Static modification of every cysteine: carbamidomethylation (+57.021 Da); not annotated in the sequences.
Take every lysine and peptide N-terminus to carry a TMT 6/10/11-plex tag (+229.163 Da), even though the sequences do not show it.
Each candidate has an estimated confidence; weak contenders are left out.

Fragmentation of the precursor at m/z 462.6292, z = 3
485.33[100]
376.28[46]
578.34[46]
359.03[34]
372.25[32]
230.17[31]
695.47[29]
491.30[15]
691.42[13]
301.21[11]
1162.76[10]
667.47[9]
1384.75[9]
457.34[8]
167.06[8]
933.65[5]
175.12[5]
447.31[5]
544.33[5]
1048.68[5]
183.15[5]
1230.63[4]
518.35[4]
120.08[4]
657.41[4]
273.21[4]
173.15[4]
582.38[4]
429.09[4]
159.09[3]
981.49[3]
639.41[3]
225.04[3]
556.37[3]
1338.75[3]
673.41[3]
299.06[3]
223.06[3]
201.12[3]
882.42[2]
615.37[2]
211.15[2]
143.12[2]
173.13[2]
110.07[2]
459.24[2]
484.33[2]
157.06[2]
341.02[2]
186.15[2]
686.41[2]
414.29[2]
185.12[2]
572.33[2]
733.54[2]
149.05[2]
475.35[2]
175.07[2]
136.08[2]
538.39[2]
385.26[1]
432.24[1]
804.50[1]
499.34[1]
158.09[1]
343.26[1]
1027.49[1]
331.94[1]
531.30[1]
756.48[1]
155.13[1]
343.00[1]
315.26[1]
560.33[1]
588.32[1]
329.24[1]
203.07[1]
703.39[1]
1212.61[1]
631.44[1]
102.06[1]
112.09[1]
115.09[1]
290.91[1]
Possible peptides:
- AALPLLSDK: 99%
Formula: C58[13C]8H114N12[15N]2O17
Calculated mass: 1384.8695 Da
Precursor mass error: -2.7 ppm
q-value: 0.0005
Protein: Enoyl-[acyl-carrier-protein] reductase [NADH] (fabI1, Q0K919)
Residues: 130-138
Taxon: Cupriavidus necator
Observed mass: 1384.866 Da
Annotated peaks: b3 = 485.33; y1 = 376.28; y3 = 578.34; b2 = 372.25; intact tag = 230.17; b5 = 695.47; y2 = 491.30; y4 = 691.42; b1 = 301.21; a5 = 667.47; a3 = 457.34; internal LP-CO = 183.15; a1 = 273.21; b4 = 582.38; y4-H2O = 673.41; internal LS = 201.12; internal LP = 211.15; internal LS-CO = 173.13; internal SD-CO = 175.07; y5 = 804.50; y3-H2O = 560.33; internal SD = 203.07

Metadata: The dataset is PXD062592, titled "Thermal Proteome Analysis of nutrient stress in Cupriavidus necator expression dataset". The sample under study is from Cupriavidus necator H16. Sample details: strain: H16; material: cells. Proteolysis: trypsin. Acquisition was done on Q Exactive. The peak lists were processed by MaxQuant, which moves fragments of known charge to their 1+ m/z.